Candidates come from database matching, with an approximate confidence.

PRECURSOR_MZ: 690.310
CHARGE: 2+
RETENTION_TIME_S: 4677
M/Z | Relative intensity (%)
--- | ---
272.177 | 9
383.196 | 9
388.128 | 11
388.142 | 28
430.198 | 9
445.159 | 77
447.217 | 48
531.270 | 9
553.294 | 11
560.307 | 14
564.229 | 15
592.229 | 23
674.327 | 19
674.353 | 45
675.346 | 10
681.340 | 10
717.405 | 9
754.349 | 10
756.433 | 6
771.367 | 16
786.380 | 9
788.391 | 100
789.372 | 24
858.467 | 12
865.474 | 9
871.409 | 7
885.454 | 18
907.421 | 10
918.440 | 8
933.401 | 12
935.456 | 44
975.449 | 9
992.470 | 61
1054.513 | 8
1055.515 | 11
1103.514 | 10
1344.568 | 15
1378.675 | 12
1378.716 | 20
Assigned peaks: 447.217 -> y(4); 560.307 -> y(5) +I; 674.353 -> y(6) +N; 788.391 -> y(7) +N; 935.456 -> y(8) +F; 992.470 -> y(9) +G; 553.294 -> y(10)^2 +L; 388.142 -> b(3) +C[Pyro-carbamidomethyl]ML; 445.159 -> b(4) +G; 592.229 -> b(5) +F; 933.401 -> b(8) +NNI; 430.198 -> y(4)-NH3; 771.367 -> y(7)-NH3; 918.440 -> y(8)-NH3; 975.449 -> y(9)-NH3
Putative peptide: C[Pyro-carbamidomethyl]MLGFNNINDAK [0.75] / something unlisted [0.25]

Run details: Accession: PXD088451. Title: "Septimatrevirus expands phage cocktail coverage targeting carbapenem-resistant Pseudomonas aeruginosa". Digested with trypsin. Data were collected on timsTOF HT.